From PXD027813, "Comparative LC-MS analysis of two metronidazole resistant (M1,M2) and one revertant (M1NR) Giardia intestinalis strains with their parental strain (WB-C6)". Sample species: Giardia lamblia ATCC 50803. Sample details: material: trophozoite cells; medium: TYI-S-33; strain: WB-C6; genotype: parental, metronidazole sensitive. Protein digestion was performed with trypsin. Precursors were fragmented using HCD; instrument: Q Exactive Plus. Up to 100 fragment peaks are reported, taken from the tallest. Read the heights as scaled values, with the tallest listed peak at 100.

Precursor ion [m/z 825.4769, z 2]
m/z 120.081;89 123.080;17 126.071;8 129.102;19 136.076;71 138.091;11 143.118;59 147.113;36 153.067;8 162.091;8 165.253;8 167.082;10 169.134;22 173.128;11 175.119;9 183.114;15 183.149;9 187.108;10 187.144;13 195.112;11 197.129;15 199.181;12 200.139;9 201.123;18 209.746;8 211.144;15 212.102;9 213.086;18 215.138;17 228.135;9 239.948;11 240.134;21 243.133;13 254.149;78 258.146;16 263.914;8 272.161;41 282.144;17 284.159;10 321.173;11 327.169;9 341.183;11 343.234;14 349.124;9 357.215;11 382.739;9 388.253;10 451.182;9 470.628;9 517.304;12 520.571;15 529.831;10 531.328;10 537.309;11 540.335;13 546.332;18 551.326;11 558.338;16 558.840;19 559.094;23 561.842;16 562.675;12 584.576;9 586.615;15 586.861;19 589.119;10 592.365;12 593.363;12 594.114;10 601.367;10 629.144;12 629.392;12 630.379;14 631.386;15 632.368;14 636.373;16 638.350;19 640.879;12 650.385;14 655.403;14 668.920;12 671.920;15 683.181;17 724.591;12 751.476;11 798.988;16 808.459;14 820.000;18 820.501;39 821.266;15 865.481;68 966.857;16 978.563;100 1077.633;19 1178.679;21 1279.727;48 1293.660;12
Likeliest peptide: LSAVTTVIGGIFGLSSK
How sure: confident
Mods: none
Precursor mass error: -0.4 ppm
Backbone bonds with an ion: 11 of 16
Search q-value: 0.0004
Source protein: Pyruvate-flavodoxin oxidoreductase (GL50803_0017063, A8B852)
Position in protein: 354-370
Taxon: Giardia intestinalis
Neutral mass: 1648.939 Da
Stretches of unproven order: L1-S2, G10-I11, F12-L14
Interpreted peaks: {"y(10)": 978.563, "imm(F)": 120.081, "b(3)-H2O": 254.149, "y(9)": 865.481, "y(13)": 1279.727, "b(3)": 272.161, "y(1)": 147.113, "int SAV-H2O": 240.134, "y(12)": 1178.679, "y(11)": 1077.633, "y(6)": 638.350, "y(1)-H2O": 129.102, "b(2)": 201.123, "int SAV": 258.146, "b(2)-H2O": 183.114, "y(8)": 808.459, "y(3)": 321.173, "a(2)": 173.128, "int IGG": 228.135}